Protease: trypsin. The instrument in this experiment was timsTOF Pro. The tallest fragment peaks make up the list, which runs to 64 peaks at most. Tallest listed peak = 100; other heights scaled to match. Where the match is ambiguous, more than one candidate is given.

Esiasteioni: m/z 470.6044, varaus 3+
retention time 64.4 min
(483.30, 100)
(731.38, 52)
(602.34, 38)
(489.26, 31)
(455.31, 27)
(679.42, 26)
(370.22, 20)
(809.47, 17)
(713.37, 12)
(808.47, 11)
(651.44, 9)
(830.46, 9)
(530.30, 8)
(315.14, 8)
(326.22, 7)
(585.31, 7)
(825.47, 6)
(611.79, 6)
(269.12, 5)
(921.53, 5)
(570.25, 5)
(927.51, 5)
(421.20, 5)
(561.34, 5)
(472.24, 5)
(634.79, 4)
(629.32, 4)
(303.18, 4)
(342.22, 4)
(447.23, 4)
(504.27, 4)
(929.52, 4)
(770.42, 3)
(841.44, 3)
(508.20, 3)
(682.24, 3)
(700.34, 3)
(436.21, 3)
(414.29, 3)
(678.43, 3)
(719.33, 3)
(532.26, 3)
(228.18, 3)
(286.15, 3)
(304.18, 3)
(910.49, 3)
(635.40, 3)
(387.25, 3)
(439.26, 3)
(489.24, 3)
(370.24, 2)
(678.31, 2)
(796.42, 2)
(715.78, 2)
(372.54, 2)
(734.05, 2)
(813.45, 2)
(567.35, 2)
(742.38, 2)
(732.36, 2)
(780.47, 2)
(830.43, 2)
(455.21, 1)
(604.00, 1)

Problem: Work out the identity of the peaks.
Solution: a2 at 228.18, y2-NH3 at 286.15, y2 at 303.18, int(WQ) at 315.14, a3 at 342.22, b3 at 370.22, a4 at 455.31, y3-NH3 at 472.24, b4 at 483.30, y3 at 489.26, y4-NH3 at 585.31, y4 at 602.34, b6 at 679.42, y5-H2O at 713.37, y5 at 731.38, a7 at 780.47, b7 at 808.47, y6 at 830.46, y7-NH3 at 910.49, b8 at 921.53, y7 at 927.51

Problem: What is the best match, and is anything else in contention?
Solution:
* RVNLPVEIWQR (very high, 99%)